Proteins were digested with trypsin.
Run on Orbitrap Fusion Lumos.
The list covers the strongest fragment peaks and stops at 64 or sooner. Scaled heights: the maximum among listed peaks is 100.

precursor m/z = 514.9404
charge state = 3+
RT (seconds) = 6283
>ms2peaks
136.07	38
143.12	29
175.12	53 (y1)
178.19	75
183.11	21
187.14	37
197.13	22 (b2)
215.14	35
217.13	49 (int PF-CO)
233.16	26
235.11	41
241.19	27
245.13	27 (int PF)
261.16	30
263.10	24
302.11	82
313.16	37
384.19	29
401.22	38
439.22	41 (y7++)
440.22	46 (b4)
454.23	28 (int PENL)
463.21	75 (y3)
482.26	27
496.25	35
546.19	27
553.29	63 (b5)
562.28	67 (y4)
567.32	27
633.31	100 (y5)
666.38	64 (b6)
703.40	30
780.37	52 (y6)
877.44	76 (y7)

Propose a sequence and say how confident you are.
VPENLLPFAVQC[Carbamidomethyl]R - near certain, 99%

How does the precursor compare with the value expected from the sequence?
Calc. m/z 514.9414, error -2.0 ppm.

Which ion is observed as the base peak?
m/z 633.31, ion y5, the last 5 residues (AVQCR), charge 1+.

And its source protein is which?
Ubiquitin conjugation factor E4 A (UBE4A, Q14139), residues 191 to 203.

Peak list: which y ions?
y1, y3, y4, y5, y6 and y7.